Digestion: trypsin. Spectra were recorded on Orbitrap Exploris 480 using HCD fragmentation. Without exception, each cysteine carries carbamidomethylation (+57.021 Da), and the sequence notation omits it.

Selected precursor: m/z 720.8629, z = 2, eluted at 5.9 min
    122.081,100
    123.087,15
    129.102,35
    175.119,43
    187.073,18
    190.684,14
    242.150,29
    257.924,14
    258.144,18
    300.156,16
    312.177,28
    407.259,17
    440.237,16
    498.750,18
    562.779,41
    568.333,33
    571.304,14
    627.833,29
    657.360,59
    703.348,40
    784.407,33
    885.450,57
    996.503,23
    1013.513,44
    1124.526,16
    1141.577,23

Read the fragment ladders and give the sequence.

The neutral mass of the precursor (m/z 720.8629, 2+) is 1439.711 Da.

We read the y series from the C-terminus, starting from water plus a proton (19.018):
y1 175.119: +156.101 = R
y2 312.177: +137.058 = H
y3 440.237: +128.060 = Q
y4 568.333: +128.096 = K
y6 784.407: +216.074 = a gap that could be D + T, or E + S
y7 885.450: +101.043 = T
y8 1013.513: +128.063 = Q
y9 1141.577: +128.064 = Q
The gap from the last y ion to the whole peptide (MH+) is 299.14, which corresponds to an unassigned stretch

b ions: N-terminus first, starting mass one proton (1.007):
b 187.073: +186.066 = a gap that could be W, or A + D, or E + G
b 300.156: +113.083 = L/I

The steps fix [186.066]LQQT[216.074]KQHR, where a mass stands for residues that they leave open. Each L may be isoleucine.

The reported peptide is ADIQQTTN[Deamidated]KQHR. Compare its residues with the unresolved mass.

- AD: calculated 186.064, observed 186.066
- TN[Deamidated]: calculated 216.075, observed 216.074
Its calculated mass is 1439.712 Da, and the precursor gives 1439.711.

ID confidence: 0.98
Fragment assignments: {"175.119": "y1", "187.073": "b2", "242.150": "internal IQ", "300.156": "b3", "312.177": "y2", "440.237": "y3", "498.750": "y8-NH3++", "562.779": "y9-NH3++", "568.333": "y4", "627.833": "y10++", "784.407": "y6", "885.450": "y7", "1013.513": "y8", "1141.577": "y9"}